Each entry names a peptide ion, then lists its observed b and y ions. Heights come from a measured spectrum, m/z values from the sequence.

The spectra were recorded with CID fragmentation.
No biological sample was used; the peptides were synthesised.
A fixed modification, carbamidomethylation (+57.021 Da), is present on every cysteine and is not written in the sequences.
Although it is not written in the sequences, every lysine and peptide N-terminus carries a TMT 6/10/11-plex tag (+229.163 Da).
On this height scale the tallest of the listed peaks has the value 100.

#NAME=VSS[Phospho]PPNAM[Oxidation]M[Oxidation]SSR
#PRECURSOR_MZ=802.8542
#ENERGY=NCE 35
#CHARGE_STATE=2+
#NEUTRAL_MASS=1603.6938
# m/z	I(rel)	label
329.239	7	b1
414.671	1	y7^2
416.271	4	b2
496.218	2	y4
583.269	5	b3
680.322	3	b4
714.291	7	y6
891.417	2	b6
962.455	2	b7
1022.439	100	y9
1109.490	1	b8
1189.438	1	y10
1276.470	3	y11
$$$$

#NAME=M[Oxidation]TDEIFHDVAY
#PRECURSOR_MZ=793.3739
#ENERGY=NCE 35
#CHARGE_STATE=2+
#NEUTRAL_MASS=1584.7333
# m/z	I(rel)	label
253.118	1	y2
352.187	1	y3
560.271	9	b7^2
593.280	5	b3
604.273	5	y5
605.275	1	y10^2
617.784	68	b8^2
667.318	79	b9^2
702.837	100	b10^2
722.323	3	b4
751.341	3	y6
835.407	8	b5
864.425	1	y7
982.475	13	b6
993.468	2	y8
1119.534	2	b7
$$$$

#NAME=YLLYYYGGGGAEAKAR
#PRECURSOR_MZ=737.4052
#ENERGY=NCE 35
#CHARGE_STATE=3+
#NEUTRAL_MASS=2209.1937
# m/z	I(rel)	label
246.156	3	y2
337.729	27	y4^2
393.234	41	b1
402.250	3	y5^2
437.769	5	y6^2
466.280	8	y7^2
494.790	8	y8^2
506.318	41	b2
523.301	14	y9^2
551.812	35	y10^2
603.414	14	y3
619.402	59	b3
633.344	35	y11^2
674.451	27	y4
714.875	100	y12^2
782.465	70	b4
796.407	51	y13^2
803.494	14	y5
852.949	76	y14^2
874.531	11	y6
909.491	95	y15^2
931.552	16	y7
945.528	57	b5
983.030	32	b14^2
988.574	11	y8
1018.548	57	b15^2
1045.595	14	y9
1102.617	41	y10
1108.592	22	b6
1165.613	8	b7
1222.635	3	b8
1265.680	19	y11
1279.656	3	b9
1407.715	3	b11
1428.743	8	y12
1536.757	8	b12
1591.807	3	y13
$$$$

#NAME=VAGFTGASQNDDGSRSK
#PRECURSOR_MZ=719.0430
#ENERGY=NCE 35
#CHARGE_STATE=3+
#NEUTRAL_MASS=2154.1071
# m/z	I(rel)	label
310.208	1	y3^2
329.239	10	b1
376.276	5	y1
382.235	100	y5^2
400.276	6	b2
439.748	41	y6^2
457.297	5	b3
463.308	13	y2
497.262	3	y7^2
554.283	2	y8^2
604.366	8	b4
618.312	2	y9^2
661.829	4	y10^2
697.347	3	y11^2
705.413	8	b5
706.441	3	y4
725.858	2	y12^2
762.435	4	b6
763.462	10	y5
776.382	12	y13^2
833.472	8	b7
846.911	6	b15^2
849.916	5	y14^2
878.489	25	y6
890.427	3	b16^2
913.945	46	y16^2
920.504	3	b8
993.516	1	y7
1048.562	1	b9
1107.559	2	y8
1162.605	2	b10
1277.632	14	b11
1392.659	21	b12
1393.687	16	y11
$$$$

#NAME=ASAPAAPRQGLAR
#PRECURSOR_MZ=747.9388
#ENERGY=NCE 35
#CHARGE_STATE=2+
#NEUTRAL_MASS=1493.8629
# m/z	I(rel)	label
301.207	33	b1
388.239	67	b2
459.276	100	b3
476.282	17	b8^2
518.804	17	y10^2
544.320	17	y5
554.323	17	y11^2
625.364	17	b11^2
627.366	50	b5
660.883	50	b12^2
698.403	100	b6
797.474	17	y7
951.557	33	b8
1036.601	33	y10
1320.759	50	b12
$$$$

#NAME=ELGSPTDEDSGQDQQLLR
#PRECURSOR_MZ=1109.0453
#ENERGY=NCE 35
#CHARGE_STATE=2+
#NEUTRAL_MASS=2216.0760
# m/z	I(rel)	label
359.213	14	b1
401.287	2	y3
472.297	13	b2
529.346	17	y4
616.350	30	b4
657.404	66	y5
713.403	1	b5
772.431	5	y6
801.374	2	y14^2
814.451	6	b6
900.490	3	y7
929.478	76	b7
957.511	8	y8
1044.543	100	y9
1058.520	14	b8
1159.570	15	y10
1173.547	68	b9
1260.579	6	b10
1288.613	59	y11
1317.601	3	b11
1403.640	7	y12
1445.659	6	b12
1504.687	3	y13
1560.686	51	b13
1601.740	38	y14
1688.745	11	b14
1745.794	16	y16
1816.803	3	b15
1858.878	13	y17
1929.887	2	b16
$$$$